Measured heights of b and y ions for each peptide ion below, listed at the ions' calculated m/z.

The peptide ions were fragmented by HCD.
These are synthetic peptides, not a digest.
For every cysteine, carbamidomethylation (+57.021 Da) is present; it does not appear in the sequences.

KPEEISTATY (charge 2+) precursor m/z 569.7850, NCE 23
182.081	100	y1
226.155	2	b2
283.129	77	y2
354.166	4	y3
428.724	7	b8++
455.214	1	y4
479.248	26	b9++
484.240	2	b4
542.246	3	y5
597.324	7	b5
684.356	3	b6
785.404	7	b7
856.441	40	b8
957.489	35	b9

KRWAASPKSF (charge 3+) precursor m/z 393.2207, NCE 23
166.086	47	y1
236.145	1	b3++
239.637	22	y4++
253.118	42	y2
271.664	11	b4++
283.153	17	y5++
285.203	3	b2
307.182	20	b5++
318.671	2	y6++
350.698	24	b6++
381.213	16	y3
399.224	12	b7++
463.272	68	b8++
478.266	100	y4
506.788	47	b9++
525.280	42	y9++
542.320	9	b4
565.298	55	y5
613.357	10	b5
636.335	21	y6
700.389	19	b6
707.372	2	y7
797.442	3	b7

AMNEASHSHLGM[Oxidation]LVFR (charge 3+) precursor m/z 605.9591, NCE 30
175.119	9	y1
203.085	22	b2
317.128	8	b3
322.187	4	y2
421.256	6	y3
426.244	2	y7++
446.170	3	b4
483.198	7	b9++
494.773	2	y8++
534.340	5	y4
538.289	7	y9++
539.740	2	b10++
568.251	1	b11++
606.819	14	y10++
641.769	1	b12++
650.335	26	y11++
681.375	4	y5
685.854	43	y12++
738.397	23	y6
750.375	27	y13++
807.396	100	y14++
851.481	11	y7
872.917	7	y15++
965.389	5	b9
988.540	7	y8
1075.572	9	y9

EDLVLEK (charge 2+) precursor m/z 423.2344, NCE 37
147.113	100	y1
245.077	21	b2
276.155	80	y2
358.161	6	b3
389.239	94	y3
488.308	45	y4
601.392	8	y5
716.419	2	y6

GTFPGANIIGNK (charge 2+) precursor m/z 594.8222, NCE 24
159.076	1	b2
306.145	2	b3
318.177	5	y3
431.261	3	y4
442.253	100	y9++
515.788	38	y10++
658.388	2	y6
729.425	1	y7
786.447	6	y8
883.500	39	y9
1030.568	2	y10

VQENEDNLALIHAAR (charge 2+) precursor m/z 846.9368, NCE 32
175.119	21	y1
228.134	68	b2
246.156	20	y2
317.193	32	y3
357.177	17	b3
454.252	100	y4
567.336	51	y5
668.852	4	y12++
680.420	51	y6
715.289	4	b6
724.362	5	b13++
733.373	8	y13++
751.457	68	y7
864.541	19	y8
978.584	31	y9
1013.453	4	b9
1093.611	36	y10
1126.537	4	b10
1222.654	17	y11
1239.622	5	b11
1336.697	31	y12
1376.680	4	b12
1447.718	9	b13
1465.739	43	y13

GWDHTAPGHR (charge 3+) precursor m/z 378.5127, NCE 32
156.593	7	y2++
175.119	50	y1
233.630	49	y4++
244.108	13	b2
312.178	18	y2
369.199	66	y3
388.202	2	y7++
445.715	3	y8++
466.252	100	y4
496.194	3	b4
537.289	32	y5
597.242	7	b5
638.337	43	y6
668.279	8	b6

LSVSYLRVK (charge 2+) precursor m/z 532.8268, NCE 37
147.113	3	y1
201.123	23	b2
246.181	2	y2
339.719	3	y5++
383.235	7	y6++
402.282	7	y3
432.769	6	y7++
476.285	6	y8++
515.366	16	y4
678.430	27	y5
765.462	100	y6
819.472	3	b7
864.530	37	y7
951.562	39	y8

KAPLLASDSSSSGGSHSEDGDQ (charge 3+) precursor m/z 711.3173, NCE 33
147.076	100	y1
200.139	9	b2
262.103	13	y2
297.192	1	b3
297.702	3	b6++
319.125	2	y3
410.276	9	b4
434.152	3	y4
442.248	3	b9++
523.360	16	b5
594.397	11	b6
650.226	1	y6
681.429	4	b7
741.863	2	b16++
787.285	3	y7
796.456	13	b8
849.900	2	b18++
883.488	6	b9
907.414	5	b19++
931.339	4	y9
935.924	3	b20++
970.520	3	b10
988.360	8	y10
993.438	10	b21++
1075.392	6	y11
1162.424	2	y12

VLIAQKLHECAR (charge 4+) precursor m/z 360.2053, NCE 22
175.119	4	y1
213.160	5	b2
246.156	1	y2
336.648	2	y5++
371.526	7	y9+++
393.190	2	y6++
406.187	2	y3
409.221	48	y10+++
446.915	44	y11+++
457.237	8	y7++
521.267	11	y8++
535.229	5	y4
556.785	100	y9++
613.327	13	y10++
672.288	5	y5
785.372	4	y6
913.467	2	y7

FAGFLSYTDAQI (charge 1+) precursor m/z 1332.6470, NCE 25
260.160	18	y2
276.134	30	b3
423.203	29	b4
446.225	16	y4
536.287	51	b5
547.272	27	y5
623.319	35	b6
710.336	65	y6
786.382	56	b7
797.368	44	y7
887.430	36	b8
910.452	21	y8
1002.457	100	b9
1073.494	79	b10
1201.552	89	b11

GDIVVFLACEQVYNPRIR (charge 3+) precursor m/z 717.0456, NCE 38
173.056	11	b2
175.119	35	y1
271.182	2	y4++
286.140	95	b3
288.203	11	y2
328.204	3	y5++
385.208	34	b4
409.735	3	y6++
459.269	2	y7++
484.277	5	b5
523.299	25	y8++
541.357	20	y4
587.820	10	y9++
655.400	9	y5
667.835	29	y10++
703.354	55	y11++
759.896	45	y12++
818.463	15	y6
833.430	100	y13++
882.964	82	y14++
917.532	7	y7
932.499	25	y15++
1045.590	9	y8
1174.633	6	y9
1334.663	5	y10